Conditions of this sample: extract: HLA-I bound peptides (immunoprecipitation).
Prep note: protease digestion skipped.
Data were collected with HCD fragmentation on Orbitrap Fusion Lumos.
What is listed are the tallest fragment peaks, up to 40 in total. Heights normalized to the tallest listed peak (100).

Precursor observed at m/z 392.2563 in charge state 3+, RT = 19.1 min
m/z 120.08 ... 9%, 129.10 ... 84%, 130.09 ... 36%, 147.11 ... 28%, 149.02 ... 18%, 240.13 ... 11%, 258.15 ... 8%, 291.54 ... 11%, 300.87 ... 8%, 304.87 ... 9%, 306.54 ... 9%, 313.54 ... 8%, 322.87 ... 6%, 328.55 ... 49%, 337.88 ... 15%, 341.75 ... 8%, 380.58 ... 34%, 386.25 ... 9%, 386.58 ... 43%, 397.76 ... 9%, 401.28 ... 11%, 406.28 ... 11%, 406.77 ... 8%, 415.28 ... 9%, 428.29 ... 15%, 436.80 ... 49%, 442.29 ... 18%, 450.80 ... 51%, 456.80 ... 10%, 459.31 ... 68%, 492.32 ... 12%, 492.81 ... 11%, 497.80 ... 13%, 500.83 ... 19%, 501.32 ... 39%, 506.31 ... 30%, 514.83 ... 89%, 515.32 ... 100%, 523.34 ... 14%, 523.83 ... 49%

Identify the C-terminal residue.
Lysine, K.

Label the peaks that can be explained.
| m/z | ion |
|---|---|
| 147.11 | y1 |
| 341.75 | b5^2 |
| 415.28 | b6^2 |
| 450.80 | b7^2 |
| 514.83 | b8^2 |
| 129.10 | y1-H2O |
| 130.09 | y1-NH3 |
| 258.15 | y2-NH3 |
| 406.28 | b6-H2O^2 |
| 406.77 | b6-NH3^2 |
| 442.29 | b7-NH3^2 |
| 506.31 | b8-NH3^2 |
| 386.25 | prec-H2O^3 |
| 386.58 | prec-NH3^3 |
| 120.08 | imm. F |

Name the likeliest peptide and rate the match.
1. RLRKKFAQK - almost certain, 99%

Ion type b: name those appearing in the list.
b5, b6, b7 and b8.

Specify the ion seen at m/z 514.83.
m/z 514.83 is labelled b8^2, which refers to the first 8 residues (RLRKKFAQ), charge 2+.